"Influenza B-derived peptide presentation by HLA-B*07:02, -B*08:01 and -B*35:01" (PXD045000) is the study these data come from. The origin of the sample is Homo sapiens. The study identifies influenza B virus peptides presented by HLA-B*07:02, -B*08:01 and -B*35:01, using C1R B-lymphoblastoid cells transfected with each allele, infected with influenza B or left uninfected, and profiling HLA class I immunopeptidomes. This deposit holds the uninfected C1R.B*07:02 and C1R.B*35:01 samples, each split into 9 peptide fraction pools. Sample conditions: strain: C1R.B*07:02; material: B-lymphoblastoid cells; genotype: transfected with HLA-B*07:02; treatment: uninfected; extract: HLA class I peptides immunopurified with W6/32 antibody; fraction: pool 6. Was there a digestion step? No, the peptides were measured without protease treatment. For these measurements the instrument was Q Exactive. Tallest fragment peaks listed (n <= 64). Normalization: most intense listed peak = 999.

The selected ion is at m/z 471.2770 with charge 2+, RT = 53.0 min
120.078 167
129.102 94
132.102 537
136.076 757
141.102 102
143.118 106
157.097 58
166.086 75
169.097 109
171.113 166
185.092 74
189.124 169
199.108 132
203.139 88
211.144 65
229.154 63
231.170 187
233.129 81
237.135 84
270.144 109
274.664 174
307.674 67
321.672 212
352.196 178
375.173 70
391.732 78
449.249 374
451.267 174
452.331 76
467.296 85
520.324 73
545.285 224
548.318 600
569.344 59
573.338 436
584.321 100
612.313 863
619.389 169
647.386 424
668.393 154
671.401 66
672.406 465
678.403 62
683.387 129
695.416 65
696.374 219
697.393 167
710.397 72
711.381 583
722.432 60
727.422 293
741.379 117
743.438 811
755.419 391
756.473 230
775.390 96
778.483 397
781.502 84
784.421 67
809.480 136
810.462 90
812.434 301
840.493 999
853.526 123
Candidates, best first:
#1 TPAARDVVL [0.55]
#2 TPYHLVVL [0.30]
#3 TPAVWGVVL [0.05]
Another sequence also explains some of the peaks.
Measured neutral mass: 940.539 Da
Interpreted peaks under the best match: 132.102 y1, 231.170 y2, 672.406 y6, 743.438 y7, 840.493 y8, 199.108 b2, 270.144 b3, 612.313 b6, 711.381 b7, 171.113 a2, 683.387 a7